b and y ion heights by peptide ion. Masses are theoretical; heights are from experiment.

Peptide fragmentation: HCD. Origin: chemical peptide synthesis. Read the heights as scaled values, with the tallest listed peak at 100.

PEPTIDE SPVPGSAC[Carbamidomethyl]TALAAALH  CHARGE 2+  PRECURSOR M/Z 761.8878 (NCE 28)
BEGIN PEAKS
m/z: 156.077 Int.: 17 y1
m/z: 185.092 Int.: 13 b2
m/z: 269.161 Int.: 4 y2
m/z: 284.160 Int.: 15 b3
m/z: 340.198 Int.: 2 y3
m/z: 381.213 Int.: 1 b4
m/z: 411.235 Int.: 2 y4
m/z: 482.272 Int.: 3 y5
m/z: 595.356 Int.: 2 y6
m/z: 620.311 Int.: 100 y13^2+
m/z: 666.393 Int.: 2 y7
m/z: 669.845 Int.: 8 y14^2+
m/z: 767.441 Int.: 2 y8
m/z: 927.472 Int.: 3 y9
m/z: 998.509 Int.: 2 y10
m/z: 1085.541 Int.: 3 y11
m/z: 1142.562 Int.: 3 y12
m/z: 1239.615 Int.: 27 y13
m/z: 1254.615 Int.: 1 b14
m/z: 1338.683 Int.: 2 y14
m/z: 1367.699 Int.: 1 b15
END PEAKS

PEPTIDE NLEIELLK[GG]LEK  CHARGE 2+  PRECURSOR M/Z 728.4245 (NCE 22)
BEGIN PEAKS
m/z: 147.113 Int.: 26 y1
m/z: 228.134 Int.: 95 b2
m/z: 276.155 Int.: 19 y2
m/z: 357.177 Int.: 72 b3
m/z: 389.239 Int.: 36 y3
m/z: 470.261 Int.: 39 b4
m/z: 550.340 Int.: 5 y8^2+
m/z: 599.304 Int.: 24 b5
m/z: 614.861 Int.: 39 y9^2+
m/z: 631.377 Int.: 54 y4
m/z: 671.403 Int.: 34 y10^2+
m/z: 712.388 Int.: 27 b6
m/z: 744.461 Int.: 40 y5
m/z: 825.472 Int.: 31 b7
m/z: 857.545 Int.: 38 y6
m/z: 986.588 Int.: 100 y7
m/z: 1067.609 Int.: 16 b8
m/z: 1099.672 Int.: 92 y8
m/z: 1180.694 Int.: 12 b9
m/z: 1228.715 Int.: 87 y9
m/z: 1309.736 Int.: 27 b10
END PEAKS

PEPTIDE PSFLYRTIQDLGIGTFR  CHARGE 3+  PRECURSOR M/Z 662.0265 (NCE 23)
BEGIN PEAKS
m/z: 175.119 Int.: 3 y1
m/z: 185.092 Int.: 43 b2
m/z: 297.174 Int.: 2 y5^2+
m/z: 322.187 Int.: 2 y2
m/z: 332.160 Int.: 18 b3
m/z: 382.227 Int.: 3 y7^2+
m/z: 382.708 Int.: 3 b6^2+
m/z: 423.235 Int.: 6 y3
m/z: 433.232 Int.: 7 b7^2+
m/z: 445.245 Int.: 15 b4
m/z: 480.257 Int.: 51 y4
m/z: 489.774 Int.: 17 b8^2+
m/z: 503.769 Int.: 6 y9^2+
m/z: 553.803 Int.: 23 b9^2+
m/z: 593.341 Int.: 20 y5
m/z: 608.308 Int.: 4 b5
m/z: 611.317 Int.: 78 b10^2+
m/z: 650.362 Int.: 100 y6
m/z: 667.859 Int.: 35 b11^2+
m/z: 688.886 Int.: 15 y12^2+
m/z: 696.370 Int.: 31 b12^2+
m/z: 752.912 Int.: 14 b13^2+
m/z: 763.446 Int.: 18 y7
m/z: 770.418 Int.: 65 y13^2+
m/z: 781.422 Int.: 3 b14^2+
m/z: 826.960 Int.: 44 y14^2+
m/z: 865.457 Int.: 4 b7
m/z: 878.473 Int.: 20 y8
m/z: 900.494 Int.: 91 y15^2+
m/z: 944.010 Int.: 78 y16^2+
m/z: 978.541 Int.: 7 b8
m/z: 1006.532 Int.: 13 y9
m/z: 1106.599 Int.: 3 b9
m/z: 1221.626 Int.: 5 b10
m/z: 1391.732 Int.: 3 b12
END PEAKS

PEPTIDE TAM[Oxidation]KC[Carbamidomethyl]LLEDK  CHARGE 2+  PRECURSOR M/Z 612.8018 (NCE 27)
BEGIN PEAKS
m/z: 147.113 Int.: 33 y1
m/z: 173.092 Int.: 25 b2
m/z: 262.140 Int.: 75 y2
m/z: 320.127 Int.: 8 b3
m/z: 391.182 Int.: 25 y3
m/z: 504.266 Int.: 17 y4
m/z: 526.759 Int.: 100 y8^2+
m/z: 562.278 Int.: 42 y9^2+
m/z: 617.350 Int.: 8 y5
m/z: 721.337 Int.: 17 b6
m/z: 777.381 Int.: 42 y6
m/z: 834.421 Int.: 17 b7
m/z: 905.476 Int.: 42 y7
m/z: 963.464 Int.: 25 b8
m/z: 1052.511 Int.: 25 y8
m/z: 1078.491 Int.: 25 b9
END PEAKS